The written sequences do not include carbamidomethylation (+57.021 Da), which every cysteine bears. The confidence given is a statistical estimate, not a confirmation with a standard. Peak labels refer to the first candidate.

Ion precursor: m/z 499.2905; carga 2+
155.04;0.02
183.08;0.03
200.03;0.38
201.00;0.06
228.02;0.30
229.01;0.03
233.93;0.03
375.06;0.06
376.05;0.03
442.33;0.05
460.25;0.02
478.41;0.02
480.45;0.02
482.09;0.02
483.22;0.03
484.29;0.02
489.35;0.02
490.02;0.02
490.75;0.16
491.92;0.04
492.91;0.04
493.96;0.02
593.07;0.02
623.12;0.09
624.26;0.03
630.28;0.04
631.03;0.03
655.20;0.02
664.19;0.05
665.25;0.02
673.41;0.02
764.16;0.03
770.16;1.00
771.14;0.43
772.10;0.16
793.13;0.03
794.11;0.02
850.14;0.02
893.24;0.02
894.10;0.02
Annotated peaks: a2+ = 200.03 | b2+ = 228.02 | b3+ = 375.06 | y4+ = 460.25 | y5+ = 623.12 | y5+ iso1 = 624.26 | y6+ = 770.16 | y6+ iso1 = 771.14
Possible sequences:
  NLFYIVTK (0.25)
  NLFYLISK (0.10)
  NIFYIISK (0.10)
  NIFYLISK (0.10)
Measured neutral mass: 996.566 Da

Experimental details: Protease: trypsin. Fragmented using CID. Fragments were measured at unit resolution, so match them within 0.5 m/z.